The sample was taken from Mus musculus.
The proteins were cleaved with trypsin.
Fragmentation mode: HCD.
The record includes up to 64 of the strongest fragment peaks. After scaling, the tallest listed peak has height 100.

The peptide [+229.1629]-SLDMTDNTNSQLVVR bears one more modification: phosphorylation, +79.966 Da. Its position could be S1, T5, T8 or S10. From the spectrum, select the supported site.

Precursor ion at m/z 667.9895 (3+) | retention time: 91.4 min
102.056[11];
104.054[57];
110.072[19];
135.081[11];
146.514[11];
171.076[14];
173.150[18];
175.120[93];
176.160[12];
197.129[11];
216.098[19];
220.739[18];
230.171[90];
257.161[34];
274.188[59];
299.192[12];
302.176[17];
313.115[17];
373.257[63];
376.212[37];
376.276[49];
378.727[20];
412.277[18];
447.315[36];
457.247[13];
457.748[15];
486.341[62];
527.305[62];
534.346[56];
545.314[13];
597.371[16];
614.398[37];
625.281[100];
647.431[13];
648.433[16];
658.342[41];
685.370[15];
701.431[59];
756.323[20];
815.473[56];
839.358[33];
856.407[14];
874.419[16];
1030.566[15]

Compatible with b3 at 625.281 and b4 at 756.323: S1. Not compatible: T5. The signal assigned to b3 at 625.281, b4 at 756.323 and y9 at 1030.566 is compatible with S1 and not with T8. b3 at 625.281, y6 at 701.431 and y7 at 815.473: consistent with S1, not with S10. The position is S1, as in [+229.1629]-S[+79.9663]LDMTDNTNSQLVVR.

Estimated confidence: firm, 99%
Marked peaks:
m/z 104.05: immonium M
m/z 175.12: y1
m/z 216.10: internal NT
m/z 230.17: intact tag
m/z 257.16: y2-NH3
m/z 274.19: y2
m/z 299.19: y5-NH3^2+
m/z 373.26: y3
m/z 412.28: b2-H3PO4
m/z 486.34: y4
m/z 527.31: b3-H3PO4
m/z 597.37: y5-NH3
m/z 614.40: y5
m/z 625.28: b3
m/z 658.34: b4-H3PO4
m/z 701.43: y6
m/z 756.32: b4
m/z 815.47: y7
m/z 839.36: b5-H2O
m/z 874.42: b6-H3PO4
m/z 1030.57: y9